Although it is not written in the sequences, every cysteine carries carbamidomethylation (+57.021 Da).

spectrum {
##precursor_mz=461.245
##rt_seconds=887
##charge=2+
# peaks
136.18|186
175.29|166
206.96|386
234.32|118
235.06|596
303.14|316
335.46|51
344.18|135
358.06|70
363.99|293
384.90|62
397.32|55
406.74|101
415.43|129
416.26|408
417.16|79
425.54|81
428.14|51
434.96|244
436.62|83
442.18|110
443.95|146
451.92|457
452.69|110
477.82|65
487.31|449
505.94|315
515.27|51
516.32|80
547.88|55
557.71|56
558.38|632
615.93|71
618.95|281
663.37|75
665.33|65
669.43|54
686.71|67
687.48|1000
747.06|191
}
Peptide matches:
1. AYEAALQR: near certain
Modified residues: none
Molecular formula: C40H64N12O13
Protein match: ATP-dependent protease ATPase subunit HslU (hslU, A0A2T5IKV0)
Species: Trichococcus patagoniensis
Measured neutral mass: 920.475 Da
Residues whose order the peaks leave open: none
Ion assignments: 136.18: Imm-Y | 175.29: y1 | 206.96: a2 | 235.06: b2 | 303.14: y2 | 344.18: y6^2+ | 363.99: b3 | 416.26: y3 | 425.54: y7^2+ | 434.96: b4 | 451.92: precursor-H2O^2+ | 487.31: y4 | 505.94: b5 | 558.38: y5 | 669.43: y6-H2O | 687.48: y6

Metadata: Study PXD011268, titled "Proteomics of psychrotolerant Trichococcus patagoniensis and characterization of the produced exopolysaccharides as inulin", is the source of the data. The sample is from Trichococcus patagoniensis. Recorded for this sample: strain: DSM 18806T; material: cells; treatment: growth at 0 °C; extract: French press lysate, in-gel tryptic digest; fraction: gel slice b. Digestion of the proteins employed trypsin. Tandem mass spectra were obtained on LTQ Orbitrap by means of CID fragmentation. Fragment tolerance: 0.5 m/z.